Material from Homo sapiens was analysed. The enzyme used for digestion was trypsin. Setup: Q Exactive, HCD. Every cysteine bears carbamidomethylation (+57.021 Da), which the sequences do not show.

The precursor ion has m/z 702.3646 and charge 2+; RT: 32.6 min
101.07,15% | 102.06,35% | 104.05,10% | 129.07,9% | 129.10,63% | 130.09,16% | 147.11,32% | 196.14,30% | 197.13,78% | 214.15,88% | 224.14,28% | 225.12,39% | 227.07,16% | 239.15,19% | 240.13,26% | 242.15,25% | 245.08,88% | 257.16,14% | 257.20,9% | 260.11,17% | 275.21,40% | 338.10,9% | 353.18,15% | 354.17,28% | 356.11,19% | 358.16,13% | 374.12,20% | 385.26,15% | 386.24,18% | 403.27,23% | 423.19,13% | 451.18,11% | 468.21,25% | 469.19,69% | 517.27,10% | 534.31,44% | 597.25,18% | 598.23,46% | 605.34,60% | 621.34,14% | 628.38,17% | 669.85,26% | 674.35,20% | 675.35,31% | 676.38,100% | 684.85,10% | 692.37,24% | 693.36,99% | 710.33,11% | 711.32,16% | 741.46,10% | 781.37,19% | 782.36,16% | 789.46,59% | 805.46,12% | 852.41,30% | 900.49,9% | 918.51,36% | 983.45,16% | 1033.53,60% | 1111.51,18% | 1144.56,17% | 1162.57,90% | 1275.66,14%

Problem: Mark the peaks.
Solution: 676.38 = y6, 693.36 = precursor-H2O^2, 1162.57 = y10, 245.08 = internal-ED, 214.15 = a2, 469.19 = b4-NH3, 129.10 = y1-H2O, 605.34 = y5, 1033.53 = y9, 789.46 = y7, 598.23 = b5-NH3, 534.31 = y4, 275.21 = y2, 225.12 = b2-NH3, 918.51 = y8, 102.06 = immonium E, 147.11 = y1, 852.41 = b8-H2O, 224.14 = b2-H2O, 354.17 = b3-NH3, 242.15 = b2, 468.21 = b4-H2O, 403.27 = y3, 374.12 = internal-EDE, 356.11 = internal-EDE-H2O, 781.37 = b7-H2O, 386.24 = y3-NH3, 1111.51 = b10-H2O, 597.25 = b5-H2O, 260.11 = internal-MQ, 1144.56 = y10-H2O, 227.07 = internal-ED-H2O, 782.36 = b7-NH3, 711.32 = b6-NH3, 130.09 = y1-NH3, 983.45 = b9-H2O, 385.26 = y3-H2O, 353.18 = b3-H2O, 101.07 = a1, 257.16 = internal-QK, 1275.66 = y11, 358.16 = internal-LED, 710.33 = b6-H2O, 104.05 = immonium M, 517.27 = y9^2, 900.49 = y8-H2O, 257.20 = y2-H2O

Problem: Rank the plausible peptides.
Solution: {"QLEDELAAMQKK": "firm, 99%"}

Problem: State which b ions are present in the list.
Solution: b2.

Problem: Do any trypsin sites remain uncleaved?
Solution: 1, after K11.

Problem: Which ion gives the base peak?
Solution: The peak at m/z 676.38 is assigned to y6, which represents the last 6 residues (AAMQKK), charge 1+.